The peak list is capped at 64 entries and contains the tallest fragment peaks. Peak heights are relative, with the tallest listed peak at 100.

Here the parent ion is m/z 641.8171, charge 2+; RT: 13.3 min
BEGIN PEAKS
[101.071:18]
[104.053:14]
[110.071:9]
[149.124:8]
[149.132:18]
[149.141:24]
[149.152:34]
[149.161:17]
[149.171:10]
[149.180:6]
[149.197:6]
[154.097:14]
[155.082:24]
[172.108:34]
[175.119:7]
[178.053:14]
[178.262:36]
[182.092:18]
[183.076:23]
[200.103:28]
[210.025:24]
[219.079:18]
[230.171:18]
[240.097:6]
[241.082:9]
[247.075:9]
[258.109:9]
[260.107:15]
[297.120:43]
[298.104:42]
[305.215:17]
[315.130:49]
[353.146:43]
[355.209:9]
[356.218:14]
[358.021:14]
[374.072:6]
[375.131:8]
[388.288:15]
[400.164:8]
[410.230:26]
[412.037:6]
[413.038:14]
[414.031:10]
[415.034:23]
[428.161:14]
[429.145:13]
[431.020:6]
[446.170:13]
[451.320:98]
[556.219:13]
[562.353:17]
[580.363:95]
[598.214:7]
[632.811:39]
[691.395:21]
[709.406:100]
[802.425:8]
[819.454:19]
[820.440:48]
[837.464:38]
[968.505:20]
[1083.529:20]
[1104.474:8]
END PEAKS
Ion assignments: 709.406 -> y3 | 451.320 -> y1 | 580.363 -> y2 | 315.130 -> b3 | 820.440 -> y4-NH3 | 297.120 -> b3-H2O | 298.104 -> b3-NH3 | 632.811 -> precursor-H2O++ | 837.464 -> y4 | 172.108 -> a2 | 200.103 -> b2 | 410.230 -> y4-H2O++ | 183.076 -> b2-NH3 | 691.395 -> y3-H2O | 1083.529 -> y6 | 968.505 -> y5 | 819.454 -> y4-H2O | 219.079 -> internal-DM-CO | 182.092 -> b2-H2O | 101.071 -> a1 | 562.353 -> y2-H2O | 305.215 -> intact tag | 260.107 -> internal-MQ | 104.053 -> imm(M) | 428.161 -> b4-H2O | 446.170 -> b4 | 556.219 -> b5-H2O | 429.145 -> b4-NH3 | 247.075 -> internal-DM | 258.109 -> internal-QE | 375.131 -> internal-DMQ | 240.097 -> internal-QE-H2O
Peptide matches:
#1 QADMQEEK[+304.2071] (0.99)
Modifications: a TMTpro tag on K8
Elemental formula: C46[13C]7H88N12[15N]2O20S
Calculated mass: 1281.6196 Da
Precursor error: +0.1 ppm
Matched intensity: 67%
Bond coverage: 6 of 7
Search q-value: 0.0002
Protein's organism: Mus musculus
Observed mass: 1281.620 Da
Order taken from the database: Q1-A2

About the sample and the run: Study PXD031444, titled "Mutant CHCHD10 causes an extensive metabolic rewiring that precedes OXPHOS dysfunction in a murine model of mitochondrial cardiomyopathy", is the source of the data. The material is from Mus musculus. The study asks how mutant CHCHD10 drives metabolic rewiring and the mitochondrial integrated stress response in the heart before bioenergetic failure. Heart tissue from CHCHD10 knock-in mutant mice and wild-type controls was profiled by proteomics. The sample: material: heart. For digestion, trypsin was used. Precursors were fragmented using HCD; instrument: Orbitrap Fusion Lumos.